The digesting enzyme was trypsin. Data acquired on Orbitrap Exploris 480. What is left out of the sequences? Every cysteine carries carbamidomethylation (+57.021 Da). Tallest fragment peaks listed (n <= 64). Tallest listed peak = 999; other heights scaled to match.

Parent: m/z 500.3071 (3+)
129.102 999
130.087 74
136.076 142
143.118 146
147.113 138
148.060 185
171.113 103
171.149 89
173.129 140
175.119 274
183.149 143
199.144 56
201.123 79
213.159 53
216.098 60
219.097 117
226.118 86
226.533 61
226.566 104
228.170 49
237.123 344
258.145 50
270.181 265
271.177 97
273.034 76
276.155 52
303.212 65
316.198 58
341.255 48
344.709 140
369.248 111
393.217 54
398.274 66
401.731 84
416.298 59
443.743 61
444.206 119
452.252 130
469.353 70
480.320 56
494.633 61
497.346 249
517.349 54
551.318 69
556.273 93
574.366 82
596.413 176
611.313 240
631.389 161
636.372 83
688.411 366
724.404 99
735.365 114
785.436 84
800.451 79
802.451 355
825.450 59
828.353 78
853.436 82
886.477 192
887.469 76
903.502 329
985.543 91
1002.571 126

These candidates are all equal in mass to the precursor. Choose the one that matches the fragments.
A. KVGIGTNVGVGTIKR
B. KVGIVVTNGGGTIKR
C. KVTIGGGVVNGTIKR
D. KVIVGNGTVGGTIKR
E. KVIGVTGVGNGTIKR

Answer: B

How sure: 99%
Annotated peaks: 688.41 = y7, 802.45 = y8, 903.50 = y9, 175.12 = y1, 270.18 = int VGI, 497.35 = b5, 886.48 = y9-NH3, 596.41 = b6, 631.39 = y6, 143.12 = int GI-CO, 344.71 = y7++, 173.13 = int VT-CO, 452.25 = y9++, 1002.57 = y10, 369.25 = int VGIV, 171.11 = int GI, 985.54 = y10-NH3, 171.15 = int VV-CO, 785.44 = y8-NH3, 401.73 = y8++, 636.37 = y13++, 574.37 = y5, 201.12 = int VT, 469.35 = a5, 551.32 = y11++, 398.27 = b4, 303.21 = y2, 443.74 = y9-NH3++, 494.63 = p-NH3+++, 216.10 = int TN, 416.30 = y3, 316.20 = y6++, 480.32 = b5-NH3, 199.14 = int VV, 517.35 = y4, 393.22 = y8-NH3++, 213.16 = int IV, 228.17 = b2